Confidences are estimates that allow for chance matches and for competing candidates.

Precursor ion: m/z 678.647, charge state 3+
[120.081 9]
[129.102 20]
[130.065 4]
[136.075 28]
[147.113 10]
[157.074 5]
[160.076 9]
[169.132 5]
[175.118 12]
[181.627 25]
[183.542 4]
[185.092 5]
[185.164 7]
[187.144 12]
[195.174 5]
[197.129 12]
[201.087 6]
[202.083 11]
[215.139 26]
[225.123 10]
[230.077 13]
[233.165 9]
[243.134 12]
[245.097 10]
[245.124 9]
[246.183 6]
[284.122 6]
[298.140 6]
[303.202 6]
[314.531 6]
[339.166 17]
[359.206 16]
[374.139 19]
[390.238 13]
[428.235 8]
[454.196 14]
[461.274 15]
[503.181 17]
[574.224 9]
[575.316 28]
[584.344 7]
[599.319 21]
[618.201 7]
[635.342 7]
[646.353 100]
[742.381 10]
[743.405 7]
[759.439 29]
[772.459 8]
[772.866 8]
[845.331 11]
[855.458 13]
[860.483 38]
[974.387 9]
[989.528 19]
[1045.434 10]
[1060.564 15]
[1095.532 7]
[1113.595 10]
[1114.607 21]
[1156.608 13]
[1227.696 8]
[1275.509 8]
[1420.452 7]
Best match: ELNDPM[Oxidation]EEAETIANASGVK - confident
Mods: oxidation on M6
Monoisotopic mass: 2032.9259 Da
Cleavages seen: 13 of 18
Neutral mass: 2032.919 Da
Termini: one end was not made by the enzyme
Residues whose order the peaks leave open: E1-L2, N3-E7
Annotated peaks: 129.10 = y(1)-H2O, 147.11 = y(1), 201.09 = int EA, 202.08 = int ND-CO, 215.14 = a(2), 225.12 = b(2)-H2O, 230.08 = int ND, 243.13 = b(2), 245.10 = int PM[Oxidation], 246.18 = y(2), 303.20 = y(3), 339.17 = b(3)-H2O, 374.14 = int PM[Oxidation]E, 390.24 = y(4), 454.20 = b(4)-H2O, 461.27 = y(5), 503.18 = int PM[Oxidation]EE, 575.32 = y(6), 646.35 = y(7), 759.44 = y(8), 772.87 = y(15)-H2O++, 845.33 = b(7), 860.48 = y(9), 974.39 = b(8), 989.53 = y(10), 1045.43 = b(9), 1060.56 = y(11), 1275.51 = b(11)

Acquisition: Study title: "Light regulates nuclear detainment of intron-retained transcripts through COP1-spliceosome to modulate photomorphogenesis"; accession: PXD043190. Biological source: Arabidopsis thaliana. Digestion: trypsin. The mass spectrometer used was Orbitrap Fusion, with HCD as the fragmentation method.